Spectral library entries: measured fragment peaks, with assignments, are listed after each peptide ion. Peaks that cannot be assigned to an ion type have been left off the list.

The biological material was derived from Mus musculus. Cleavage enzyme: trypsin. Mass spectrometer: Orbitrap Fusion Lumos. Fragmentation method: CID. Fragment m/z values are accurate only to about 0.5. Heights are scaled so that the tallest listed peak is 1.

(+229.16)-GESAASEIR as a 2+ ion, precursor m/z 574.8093
<pre>
#1 175.16;0.07 <y(1)>
#2 271.20;0.07 <y(2)-NH3>
#3 288.18;0.66 <y(2)>
#4 388.21;0.02 <a(2)>
#5 416.27;0.09 <b(2)>
#6 503.30;0.07 <b(3)>
#7 504.20;0.01 <b(3) M+1>
#8 546.36;0.04 <a(4)>
#9 565.84;0.15 <prec-H2O 2+>
#10 645.43;0.14 <b(5)>
#11 714.38;0.04 <b(6)-H2O>
#12 732.39;0.11 <b(6)>
#13 733.44;0.11 <y(7)>
#14 833.48;0.09 <a(7)>
#15 843.47;0.15 <b(7)-H2O>
#16 861.48;1.00 <b(7)>
#17 862.45;0.09 <y(8)>
#18 974.53;0.14 <b(8)>
#19 975.53;0.02 <b(8) M+1>
</pre>
How sure: 99%

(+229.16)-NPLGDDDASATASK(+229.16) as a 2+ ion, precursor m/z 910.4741
<pre>
#1 316.18;0.08 <a(1)>
#2 344.17;0.45 <b(1)>
#3 376.27;0.13 <y(1)>
#4 441.33;0.07 <b(2)>
#5 463.25;0.17 <y(2)>
#6 534.33;0.19 <y(3)>
#7 554.39;0.15 <b(3)>
#8 611.41;0.07 <b(4)>
#9 635.40;0.18 <y(4)>
#10 706.48;0.14 <y(5)>
#11 726.40;0.62 <b(5)>
#12 727.28;0.06 <b(5) M+1>
#13 738.91;0.26 <y(13) 2+>
#14 793.46;0.19 <y(6)>
#15 841.39;0.47 <b(6)>
#16 842.33;0.07 <b(6) M+1>
#17 846.53;0.06 <y(7)-H2O>
#18 864.50;0.86 <y(7)>
#19 865.42;0.13 <y(7) M+1>
#20 901.60;0.27 <prec-H2O 2+>
#21 956.42;0.69 <b(7)>
#22 957.45;0.10 <b(7) M+1>
#23 961.54;0.06 <y(8)-H2O>
#24 979.48;0.51 <y(8)>
#25 980.54;0.11 <y(8) M+1>
#26 1027.45;0.14 <b(8)>
#27 1028.51;0.09 <b(8) M+1>
#28 1094.55;0.69 <y(9)>
#29 1095.51;0.17 <y(9) M+1>
#30 1114.52;0.09 <b(9)>
#31 1185.46;0.08 <b(10)>
#32 1209.58;0.14 <y(10)>
#33 1266.65;0.37 <y(11)>
#34 1286.62;0.07 <b(11)>
#35 1339.62;0.06 <b(12)-H2O>
#36 1357.66;0.08 <b(12)>
#37 1444.70;0.07 <b(13)>
#38 1458.70;0.12 <y(13)-H2O>
#39 1476.72;1.00 <y(13)>
#40 1477.72;0.21 <y(13) M+1>
</pre>
How sure: 99%

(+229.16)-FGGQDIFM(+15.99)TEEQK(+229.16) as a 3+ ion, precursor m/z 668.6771
<pre>
#1 376.28;1.00 <y(1)>
#2 504.32;0.68 <y(2)>
#3 571.56;0.55 <b(8) 2+>
#4 579.48;0.32 <y(7) 2+>
#5 621.97;0.46 <b(9) 2+>
#6 633.38;0.75 <y(3)>
#7 635.81;0.29 <y(8) 2+>
#8 677.44;0.31 <b(10)-H2O 2+>
#9 734.30;0.22 <b(5)>
#10 751.12;0.27 <b(11) 2+>
#11 762.42;0.20 <y(4)>
#12 847.47;0.80 <b(6)>
#13 848.51;0.45 <b(6) M+1>
#14 863.49;0.29 <y(5)>
#15 994.58;0.46 <b(7)>
#16 995.58;0.27 <b(7) M+1>
#17 1141.63;0.28 <b(8)>
</pre>
How sure: 99%

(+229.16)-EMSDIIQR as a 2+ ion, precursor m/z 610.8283
<pre>
#1 175.07;0.02 <y(1)>
#2 286.10;0.06 <y(2)-NH3>
#3 303.15;0.02 <y(2)>
#4 331.20;0.05 <a(1)>
#5 359.19;0.11 <b(1)>
#6 416.27;0.09 <y(3)>
#7 490.23;0.07 <b(2)>
#8 511.39;0.04 <y(4)-H2O>
#9 529.33;0.95 <y(4)>
#10 530.30;0.17 <y(4) M+1>
#11 577.26;0.04 <b(3)>
#12 602.00;0.13 <prec-H2O 2+>
#13 644.33;0.03 <y(5)>
#14 674.25;0.02 <b(4)-H2O>
#15 692.26;1.00 <b(4)>
#16 693.27;0.20 <b(4) M+1>
#17 731.39;0.06 <y(6)>
#18 732.45;0.02 <y(6) M+1>
#19 805.40;0.35 <b(5)>
#20 806.38;0.09 <b(5) M+1>
#21 862.41;0.15 <y(7)>
#22 863.38;0.04 <y(7) M+1>
#23 918.44;0.26 <b(6)>
#24 919.44;0.08 <b(6) M+1>
#25 1046.49;0.17 <b(7)>
#26 1047.52;0.05 <b(7) M+1>
</pre>
How sure: 99%

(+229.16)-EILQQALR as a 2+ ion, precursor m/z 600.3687
<pre>
#1 175.14;0.16 <y(1)>
#2 331.24;0.25 <a(1)>
#3 359.23;0.66 <y(3) or b(1)>
#4 421.25;0.17 <y(7) 2+>
#5 444.32;0.15 <a(2)>
#6 472.31;0.57 <b(2)>
#7 487.22;0.18 <y(4)>
#8 585.35;0.67 <b(3)>
#9 586.37;0.22 <b(3) M+1>
#10 591.60;0.58 <prec-H2O 2+>
#11 615.31;0.26 <y(5)>
#12 713.43;0.46 <b(4)>
#13 714.39;0.11 <b(4) M+1>
#14 728.39;0.60 <y(6)>
#15 729.46;0.09 <y(6) M+1>
#16 841.52;1.00 <y(7)>
#17 842.48;0.27 <y(7) M+1>
#18 912.55;0.75 <b(6)>
#19 913.46;0.20 <b(6) M+1>
#20 1025.60;0.57 <b(7)>
#21 1026.60;0.25 <b(7) M+1>
</pre>
How sure: 99%